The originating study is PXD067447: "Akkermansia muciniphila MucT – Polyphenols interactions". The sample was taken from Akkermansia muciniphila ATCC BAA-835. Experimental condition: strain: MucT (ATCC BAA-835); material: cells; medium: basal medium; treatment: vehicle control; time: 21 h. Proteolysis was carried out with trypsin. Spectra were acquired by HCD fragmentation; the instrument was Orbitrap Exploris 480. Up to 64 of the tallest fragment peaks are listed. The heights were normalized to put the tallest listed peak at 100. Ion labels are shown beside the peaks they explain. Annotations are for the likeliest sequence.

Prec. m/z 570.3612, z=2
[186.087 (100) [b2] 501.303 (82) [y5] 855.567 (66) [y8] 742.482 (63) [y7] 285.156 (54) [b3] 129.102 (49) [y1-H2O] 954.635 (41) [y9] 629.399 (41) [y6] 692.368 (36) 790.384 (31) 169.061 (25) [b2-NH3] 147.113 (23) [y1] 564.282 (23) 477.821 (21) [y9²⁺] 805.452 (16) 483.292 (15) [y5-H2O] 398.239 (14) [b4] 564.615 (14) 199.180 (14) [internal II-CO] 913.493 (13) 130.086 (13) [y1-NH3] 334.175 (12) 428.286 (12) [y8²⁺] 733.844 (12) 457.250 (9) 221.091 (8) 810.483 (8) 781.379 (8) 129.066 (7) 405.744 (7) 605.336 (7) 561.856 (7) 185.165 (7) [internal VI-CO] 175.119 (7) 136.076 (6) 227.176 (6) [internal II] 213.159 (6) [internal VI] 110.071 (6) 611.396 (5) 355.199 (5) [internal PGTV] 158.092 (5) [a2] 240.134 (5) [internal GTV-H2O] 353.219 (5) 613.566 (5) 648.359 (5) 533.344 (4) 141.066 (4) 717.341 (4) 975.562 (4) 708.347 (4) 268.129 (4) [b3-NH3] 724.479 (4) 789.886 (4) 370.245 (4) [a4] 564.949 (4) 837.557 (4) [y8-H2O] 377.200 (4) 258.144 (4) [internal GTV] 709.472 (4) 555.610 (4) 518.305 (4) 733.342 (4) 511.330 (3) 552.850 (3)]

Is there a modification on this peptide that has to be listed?
No modifications to list.

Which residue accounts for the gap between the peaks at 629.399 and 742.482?
The step is 113.083; leucine or isoleucine (L/I) has residue mass 113.084 and matches it.

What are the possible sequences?
GQVIIKPGTVK
Match confidence: secure

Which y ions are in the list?
y1, y5, y6, y7, y8 and y9.